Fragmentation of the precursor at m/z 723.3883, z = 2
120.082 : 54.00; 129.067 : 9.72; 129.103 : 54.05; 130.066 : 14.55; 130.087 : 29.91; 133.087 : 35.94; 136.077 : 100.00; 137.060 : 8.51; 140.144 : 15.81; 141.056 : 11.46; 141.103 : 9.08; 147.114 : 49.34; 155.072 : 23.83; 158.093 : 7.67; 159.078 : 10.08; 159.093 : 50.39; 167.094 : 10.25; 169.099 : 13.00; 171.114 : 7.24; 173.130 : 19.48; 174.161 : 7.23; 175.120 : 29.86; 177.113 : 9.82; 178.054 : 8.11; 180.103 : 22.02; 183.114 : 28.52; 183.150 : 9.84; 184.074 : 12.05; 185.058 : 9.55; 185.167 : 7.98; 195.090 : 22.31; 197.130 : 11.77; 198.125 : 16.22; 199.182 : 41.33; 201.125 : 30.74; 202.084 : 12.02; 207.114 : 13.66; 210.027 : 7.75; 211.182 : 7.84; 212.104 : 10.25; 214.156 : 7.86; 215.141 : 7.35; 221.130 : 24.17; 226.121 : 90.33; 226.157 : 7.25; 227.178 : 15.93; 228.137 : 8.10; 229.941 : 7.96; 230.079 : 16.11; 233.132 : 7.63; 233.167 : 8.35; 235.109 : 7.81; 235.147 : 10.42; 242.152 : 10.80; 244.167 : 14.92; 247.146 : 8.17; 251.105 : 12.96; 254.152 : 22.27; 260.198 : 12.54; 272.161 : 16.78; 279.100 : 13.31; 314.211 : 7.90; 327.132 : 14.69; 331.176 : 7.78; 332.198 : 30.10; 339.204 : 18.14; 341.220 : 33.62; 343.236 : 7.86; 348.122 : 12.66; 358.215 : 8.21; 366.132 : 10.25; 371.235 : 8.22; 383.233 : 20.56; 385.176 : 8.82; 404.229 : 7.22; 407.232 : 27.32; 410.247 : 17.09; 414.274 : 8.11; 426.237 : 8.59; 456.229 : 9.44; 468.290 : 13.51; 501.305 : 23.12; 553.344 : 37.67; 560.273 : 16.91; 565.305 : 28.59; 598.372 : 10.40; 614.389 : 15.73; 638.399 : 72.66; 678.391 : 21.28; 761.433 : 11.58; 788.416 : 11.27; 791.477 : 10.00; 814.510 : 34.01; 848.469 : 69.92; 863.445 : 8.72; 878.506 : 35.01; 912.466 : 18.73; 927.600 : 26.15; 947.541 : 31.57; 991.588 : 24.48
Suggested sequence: NDPQLSLISAM[Oxidation]IK
Match probability: 90%
Precursor error: +1.7 ppm | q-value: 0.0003 | Taxon: Homo sapiens | Observed mass: 1444.762 Da | Order not shown by the fragments: N1-D2, S9-A10
Interpreted peaks: y1 at 147.114 | y2 at 260.198 | y3 at 407.232 | y5 at 565.305 | y6 at 678.391 | y7 at 791.477 | y8 at 878.506 | y9 at 991.588 | b2 at 230.079 | b3 at 327.132 | y1-H2O at 129.103 | y1-NH3 at 130.087 | y3-CH4SO at 343.236 | y4-CH4SO at 414.274 | y5-CH4SO at 501.305 | y6-CH4SO at 614.389 | y8-CH4SO at 814.510 | y9-CH4SO at 927.600 | a2 at 202.084

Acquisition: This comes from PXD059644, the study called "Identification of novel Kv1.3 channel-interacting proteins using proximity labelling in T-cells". Sample organism: Homo sapiens. Conditions of this sample: strain: Jurkat clone E6-1; material: cells; medium: RPMI-1640 with 10% FBS. The proteins were cleaved with trypsin. The instrument used was Q Exactive. Fragment m/z values are singly charged equivalents where a charge could be assigned, and as recorded otherwise.